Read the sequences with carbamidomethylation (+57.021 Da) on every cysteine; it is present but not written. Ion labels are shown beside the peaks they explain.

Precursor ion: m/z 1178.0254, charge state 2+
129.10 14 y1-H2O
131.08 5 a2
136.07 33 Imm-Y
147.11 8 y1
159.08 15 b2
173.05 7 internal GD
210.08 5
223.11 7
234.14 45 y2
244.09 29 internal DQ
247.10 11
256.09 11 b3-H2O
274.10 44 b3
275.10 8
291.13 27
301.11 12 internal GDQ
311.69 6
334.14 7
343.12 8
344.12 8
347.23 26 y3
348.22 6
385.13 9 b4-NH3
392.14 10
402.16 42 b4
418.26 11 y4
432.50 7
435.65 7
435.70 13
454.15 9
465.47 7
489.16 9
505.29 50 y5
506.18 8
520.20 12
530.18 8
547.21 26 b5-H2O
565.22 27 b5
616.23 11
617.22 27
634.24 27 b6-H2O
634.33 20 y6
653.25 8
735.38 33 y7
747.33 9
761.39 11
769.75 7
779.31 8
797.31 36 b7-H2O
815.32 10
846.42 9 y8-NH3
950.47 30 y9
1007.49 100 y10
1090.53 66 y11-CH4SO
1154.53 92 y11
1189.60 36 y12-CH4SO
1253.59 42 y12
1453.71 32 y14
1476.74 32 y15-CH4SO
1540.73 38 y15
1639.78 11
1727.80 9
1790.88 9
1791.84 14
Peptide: TGDQYSYSSLVM(+15.99)GSQTESALSK
Confidence: confident
Other possibilities: none found
Modifications: oxidation on M12
Error: -9.4 ppm
Backbone bonds with an ion: 17 of 21
Source protein: Ligand-dependent corepressor (LCOR, Q96JN0)
Position in protein: 269-290
Taxon: Homo sapiens
Precursor neutral mass: 2354.036 Da
Residues whose order the peaks leave open: T1-G2, S6-Y7, S9-L10, S14-Q15

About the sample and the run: Material from Homo sapiens was analysed. Enzymatic digestion was performed using trypsin. Note that fragmentation was by HCD.